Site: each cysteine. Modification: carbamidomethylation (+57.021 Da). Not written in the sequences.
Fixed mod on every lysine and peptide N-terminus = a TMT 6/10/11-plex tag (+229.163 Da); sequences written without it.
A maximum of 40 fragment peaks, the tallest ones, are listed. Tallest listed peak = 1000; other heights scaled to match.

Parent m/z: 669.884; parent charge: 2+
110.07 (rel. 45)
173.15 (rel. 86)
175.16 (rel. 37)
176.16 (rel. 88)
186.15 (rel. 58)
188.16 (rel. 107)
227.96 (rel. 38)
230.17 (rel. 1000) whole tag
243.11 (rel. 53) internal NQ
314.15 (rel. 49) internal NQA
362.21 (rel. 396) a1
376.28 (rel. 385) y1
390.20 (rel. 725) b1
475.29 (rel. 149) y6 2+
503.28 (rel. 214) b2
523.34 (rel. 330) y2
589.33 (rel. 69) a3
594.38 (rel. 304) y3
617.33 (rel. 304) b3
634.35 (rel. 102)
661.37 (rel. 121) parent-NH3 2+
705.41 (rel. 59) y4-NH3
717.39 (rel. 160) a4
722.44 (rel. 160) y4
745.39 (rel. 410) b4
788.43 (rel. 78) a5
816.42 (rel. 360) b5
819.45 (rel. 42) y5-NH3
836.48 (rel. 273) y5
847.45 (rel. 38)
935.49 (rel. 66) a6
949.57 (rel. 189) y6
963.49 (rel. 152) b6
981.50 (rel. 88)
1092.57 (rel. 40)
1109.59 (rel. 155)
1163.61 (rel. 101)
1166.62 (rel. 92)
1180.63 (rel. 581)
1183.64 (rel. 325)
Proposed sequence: CINQAFK
Match confidence: high, 99%
Intensity explained: 75% | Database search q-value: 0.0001 | Residues whose order the peaks leave open: none

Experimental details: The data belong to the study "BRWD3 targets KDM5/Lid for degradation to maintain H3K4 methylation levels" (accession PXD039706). The biological source of the sample is Drosophila melanogaster. The proteins were cleaved with trypsin. MS instrument: Orbitrap Fusion | fragmentation: HCD.